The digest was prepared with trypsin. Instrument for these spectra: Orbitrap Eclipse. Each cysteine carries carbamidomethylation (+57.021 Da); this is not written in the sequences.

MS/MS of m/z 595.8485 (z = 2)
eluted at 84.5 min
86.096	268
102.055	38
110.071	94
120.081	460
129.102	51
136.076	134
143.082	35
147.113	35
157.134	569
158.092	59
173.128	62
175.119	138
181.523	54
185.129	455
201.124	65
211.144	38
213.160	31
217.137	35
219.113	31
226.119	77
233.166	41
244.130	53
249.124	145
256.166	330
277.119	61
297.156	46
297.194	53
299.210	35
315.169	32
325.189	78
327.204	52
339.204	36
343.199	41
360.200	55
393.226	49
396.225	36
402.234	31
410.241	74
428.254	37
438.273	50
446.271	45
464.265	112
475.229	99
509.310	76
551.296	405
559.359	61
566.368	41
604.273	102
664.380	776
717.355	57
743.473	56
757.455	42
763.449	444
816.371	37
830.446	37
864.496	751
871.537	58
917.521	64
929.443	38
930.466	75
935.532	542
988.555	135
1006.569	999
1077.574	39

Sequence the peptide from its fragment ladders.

A precursor at m/z 595.8485 with charge 2+ means a neutral mass of 1189.682 Da.

y series, C-terminal residue first, counted from water plus a proton (19.018):
y1 175.119: +156.101 = R
y3 393.226: +218.107 = tentatively A + F, order unknown
y4 464.265: +71.039 = A
y5 551.296: +87.031 = S
y6 664.380: +113.084 = L/I
y7 763.449: +99.069 = V
y8 864.496: +101.047 = T
y9 935.532: +71.036 = A
y10 1006.569: +71.037 = A
From the final y ion to the full peptide (MH+): 184.12 = tentatively A + L/I, order unknown

b ladder as read from the N-terminus, with a proton (1.007) as the base:
b2 185.129: +184.122 = tentatively A + L/I, order unknown
b3 256.166: +71.037 = A
b4 327.204: +71.038 = A
b5 428.254: +101.050 = T

The steps fix {184.122}AATVLSA{218.107}R, where a mass stands for residues that they leave open. Any L could be I.

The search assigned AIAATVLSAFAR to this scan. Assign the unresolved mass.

Gap 184.122 -> AI (184.121)
Gap 218.107 -> FA (218.106)
Whole peptide: calculated 1189.682 Da, measured 1189.682.

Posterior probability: 99%
Assigned peaks: 175.119 is y1+, 393.226 is y3+, 464.265 is y4+, 551.296 is y5+, 664.380 is y6+, 763.449 is y7+, 864.496 is y8+, 935.532 is y9+, 1006.569 is y10+, 185.129 is b2+, 256.166 is b3+, 327.204 is b4+, 428.254 is b5+, 158.092 is y1-NH3+, 917.521 is y9-H2O+, 988.555 is y10-H2O+, 410.241 is b5-H2O+, 509.310 is b6-H2O+, 157.134 is a2+, 299.210 is a4+, 143.082 is internal AA, 173.128 is internal TV-CO, 201.124 is internal TV, 213.160 is internal VL, 219.113 is internal AF, 226.119 is internal AAT-H2O, 244.130 is internal AAT, 343.199 is internal AATV, 86.096 is Imm-L/I, 120.081 is Imm-F